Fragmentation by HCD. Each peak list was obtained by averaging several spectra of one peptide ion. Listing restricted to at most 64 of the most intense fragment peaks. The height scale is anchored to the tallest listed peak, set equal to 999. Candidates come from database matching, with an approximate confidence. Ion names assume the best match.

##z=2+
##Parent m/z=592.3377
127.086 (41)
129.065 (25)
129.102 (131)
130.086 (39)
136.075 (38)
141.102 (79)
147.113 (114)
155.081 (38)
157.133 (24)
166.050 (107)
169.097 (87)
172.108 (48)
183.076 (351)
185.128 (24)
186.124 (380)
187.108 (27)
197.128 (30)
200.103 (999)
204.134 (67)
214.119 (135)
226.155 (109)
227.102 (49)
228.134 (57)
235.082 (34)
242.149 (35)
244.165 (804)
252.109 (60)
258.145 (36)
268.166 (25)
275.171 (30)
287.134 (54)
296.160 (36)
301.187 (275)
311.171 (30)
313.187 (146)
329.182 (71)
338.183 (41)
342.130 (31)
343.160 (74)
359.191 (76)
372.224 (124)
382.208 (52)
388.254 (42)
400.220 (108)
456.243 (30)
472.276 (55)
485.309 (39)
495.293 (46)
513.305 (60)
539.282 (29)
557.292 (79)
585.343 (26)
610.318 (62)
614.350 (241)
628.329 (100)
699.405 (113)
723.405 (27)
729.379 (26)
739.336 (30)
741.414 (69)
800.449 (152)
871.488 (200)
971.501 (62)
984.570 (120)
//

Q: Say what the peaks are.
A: 147.113 y1+; 244.165 y2+; 359.191 y3+; 472.276 y4+; 699.405 y7+; 800.449 y8+; 871.488 y9+; 984.570 y10+; 200.103 b2+; 313.187 b3+; 129.102 y1-H2O+; 130.086 y1-NH3+; 226.155 y2-H2O+; 183.076 b2-NH3+; 296.160 b3-NH3+; 172.108 a2+; 157.133 internal IA-CO; 185.128 internal IA; 228.134 internal GGI; 242.149 internal QI; 287.134 internal ATGG; 329.182 internal TGGI

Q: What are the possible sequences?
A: AQIATGGIIDPK (near certain)

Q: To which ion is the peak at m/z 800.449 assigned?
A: m/z 800.449 = y8+; the last 8 residues (TGGIIDPK), charge 1+.

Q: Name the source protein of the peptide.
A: Desmoplakin (DSP, P15924), residues 2370 to 2381.

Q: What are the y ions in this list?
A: y1, y2, y3, y4, y7, y8, y9 and y10.

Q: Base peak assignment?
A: The peak at m/z 200.103 is the ion b2+, which here means the first 2 residues (AQ), charge 1+.